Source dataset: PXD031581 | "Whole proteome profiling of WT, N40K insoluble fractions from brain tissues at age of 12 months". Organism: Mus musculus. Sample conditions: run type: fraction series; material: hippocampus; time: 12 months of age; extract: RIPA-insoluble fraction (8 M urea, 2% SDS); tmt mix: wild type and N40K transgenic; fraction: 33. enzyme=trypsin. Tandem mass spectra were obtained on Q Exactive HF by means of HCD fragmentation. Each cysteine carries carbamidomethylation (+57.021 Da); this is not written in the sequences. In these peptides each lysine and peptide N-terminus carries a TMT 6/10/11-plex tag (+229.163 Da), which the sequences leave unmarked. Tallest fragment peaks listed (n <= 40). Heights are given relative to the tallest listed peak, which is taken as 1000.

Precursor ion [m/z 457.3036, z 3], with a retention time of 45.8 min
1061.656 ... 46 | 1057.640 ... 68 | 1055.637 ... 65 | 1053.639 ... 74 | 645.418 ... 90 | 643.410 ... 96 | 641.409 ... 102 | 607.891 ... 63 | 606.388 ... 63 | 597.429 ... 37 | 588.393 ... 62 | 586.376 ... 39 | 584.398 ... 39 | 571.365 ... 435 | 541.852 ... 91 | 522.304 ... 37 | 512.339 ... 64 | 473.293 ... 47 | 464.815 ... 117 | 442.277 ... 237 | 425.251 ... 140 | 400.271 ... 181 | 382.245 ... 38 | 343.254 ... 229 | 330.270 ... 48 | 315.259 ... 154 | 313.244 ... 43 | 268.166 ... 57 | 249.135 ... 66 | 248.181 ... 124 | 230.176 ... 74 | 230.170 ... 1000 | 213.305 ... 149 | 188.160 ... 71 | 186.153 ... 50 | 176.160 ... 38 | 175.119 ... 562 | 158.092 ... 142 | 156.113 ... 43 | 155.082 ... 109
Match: LLDKPGLR
Confidence: 99%
Mods: only the fixed ones; Calculated mass: 1368.8859 Da; Mass error: +2.3 ppm; Intensity explained: 69%
Marked peaks:
PG internal	155.082
y1-NH3+	158.092
y1+	175.119
tag ion	230.170
PGL internal	268.166
a1+	315.259
b1+	343.254
y5++	400.271
y4-NH3+	425.251
y4+	442.277
b4++	464.815
DK internal	473.293
KPG internal	512.339
b6++	541.852
b3+	571.365
LDK internal	586.376